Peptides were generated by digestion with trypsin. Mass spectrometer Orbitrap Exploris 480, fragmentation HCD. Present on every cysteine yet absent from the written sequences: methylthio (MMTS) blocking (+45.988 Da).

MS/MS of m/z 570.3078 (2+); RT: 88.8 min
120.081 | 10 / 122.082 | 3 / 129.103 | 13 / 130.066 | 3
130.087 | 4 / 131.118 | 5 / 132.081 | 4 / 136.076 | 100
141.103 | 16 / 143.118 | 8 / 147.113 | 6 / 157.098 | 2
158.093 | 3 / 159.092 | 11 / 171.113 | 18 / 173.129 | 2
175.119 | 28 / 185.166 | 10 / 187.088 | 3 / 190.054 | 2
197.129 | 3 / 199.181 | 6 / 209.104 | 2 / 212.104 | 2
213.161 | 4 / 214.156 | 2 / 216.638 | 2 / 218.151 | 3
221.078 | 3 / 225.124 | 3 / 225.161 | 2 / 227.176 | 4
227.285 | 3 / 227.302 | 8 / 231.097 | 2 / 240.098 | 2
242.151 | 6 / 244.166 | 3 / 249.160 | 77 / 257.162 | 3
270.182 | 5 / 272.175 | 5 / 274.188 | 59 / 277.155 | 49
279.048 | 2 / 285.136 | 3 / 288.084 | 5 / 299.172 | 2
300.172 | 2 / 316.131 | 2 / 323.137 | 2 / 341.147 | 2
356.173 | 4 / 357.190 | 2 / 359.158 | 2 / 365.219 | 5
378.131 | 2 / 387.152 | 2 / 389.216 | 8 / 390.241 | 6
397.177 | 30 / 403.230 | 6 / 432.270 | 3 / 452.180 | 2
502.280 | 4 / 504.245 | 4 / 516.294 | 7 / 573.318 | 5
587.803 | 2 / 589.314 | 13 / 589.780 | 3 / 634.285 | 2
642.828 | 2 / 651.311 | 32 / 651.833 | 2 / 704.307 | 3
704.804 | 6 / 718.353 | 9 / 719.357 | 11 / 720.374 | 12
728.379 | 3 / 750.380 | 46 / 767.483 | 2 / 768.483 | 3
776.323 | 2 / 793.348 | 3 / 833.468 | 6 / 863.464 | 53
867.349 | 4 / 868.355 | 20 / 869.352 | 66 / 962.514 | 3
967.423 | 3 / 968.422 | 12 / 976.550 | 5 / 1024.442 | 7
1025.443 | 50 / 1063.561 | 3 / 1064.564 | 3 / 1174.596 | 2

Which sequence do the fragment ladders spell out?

The precursor sits at m/z 570.3078 with charge 2+, so the neutral mass is 1138.601 Da.

y ladder (C-terminus first), start = water + proton (19.018):
y1 175.119: +156.101 = R
y2 274.188: +99.069 = V
y3 389.216: +115.028 = D
y4 504.245: +115.029 = D
y5 651.311: +147.066 = F
y6 750.380: +99.069 = V
y7 863.464: +113.084 = L/I
y8 976.550: +113.086 = L/I
Remainder from the last y ion to MH+: 163.06 = Y

b series read N-terminus first; origin at a proton (1.007):
b2 277.155: +276.148 = a gap, perhaps L/I + Y
b3 390.241: +113.086 = L/I

The matched peptide reads YLIVFDDVR and has a calculated mass of 1138.602 Da. These steps cannot tell L from I.

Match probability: 99%
Fragment annotation: 120.08 Imm-F; 136.08 Imm-Y; 158.09 y1-NH3; 175.12 y1; 185.17 int. IV-CO; 199.18 int. LI-CO; 213.16 int. IV; 227.18 int. LI; 249.16 a2; 257.16 y2-NH3; 274.19 y2; 277.16 b2; 378.13 int. FDD; 389.22 y3; 390.24 b3; 504.25 y4; 634.29 y5-NH3; 651.31 y5; 750.38 y6; 863.46 y7; 976.55 y8